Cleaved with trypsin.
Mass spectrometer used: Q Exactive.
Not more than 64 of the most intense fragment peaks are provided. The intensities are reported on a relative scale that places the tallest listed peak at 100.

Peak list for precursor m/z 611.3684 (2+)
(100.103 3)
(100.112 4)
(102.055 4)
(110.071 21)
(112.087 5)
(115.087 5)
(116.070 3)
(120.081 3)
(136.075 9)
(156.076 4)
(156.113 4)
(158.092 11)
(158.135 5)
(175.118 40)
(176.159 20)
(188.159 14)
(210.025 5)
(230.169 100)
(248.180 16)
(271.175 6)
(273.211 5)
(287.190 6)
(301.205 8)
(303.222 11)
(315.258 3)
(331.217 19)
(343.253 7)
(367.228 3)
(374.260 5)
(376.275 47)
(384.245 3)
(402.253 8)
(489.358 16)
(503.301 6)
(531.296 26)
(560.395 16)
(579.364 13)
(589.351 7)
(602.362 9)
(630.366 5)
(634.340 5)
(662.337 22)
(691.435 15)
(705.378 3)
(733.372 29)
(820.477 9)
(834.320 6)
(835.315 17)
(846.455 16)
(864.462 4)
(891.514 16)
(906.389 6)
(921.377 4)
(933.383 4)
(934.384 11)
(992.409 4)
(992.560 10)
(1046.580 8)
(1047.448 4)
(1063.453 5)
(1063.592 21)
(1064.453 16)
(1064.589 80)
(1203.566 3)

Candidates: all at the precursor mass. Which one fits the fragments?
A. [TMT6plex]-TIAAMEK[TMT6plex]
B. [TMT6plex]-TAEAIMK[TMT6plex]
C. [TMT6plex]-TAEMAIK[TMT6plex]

Answer: C, [TMT6plex]-TAEMAIK[TMT6plex]. Ion types: b and y; matched: 4 for A, 8 for B and 12 for C.

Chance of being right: 99%
Peak identities: y1 376.275, y2 489.358, y3 560.395, y4 691.435, y5 820.477, y6 891.514, b1 331.217, b2 402.253, b3 531.296, b4 662.337, b5 733.372, b6 846.455, b2-18 384.245, a1 303.222, a2 374.260, a3 503.301, a4 634.340, a5 705.378, p-18^2 602.362, E immonium 102.055, cleaved tag 230.169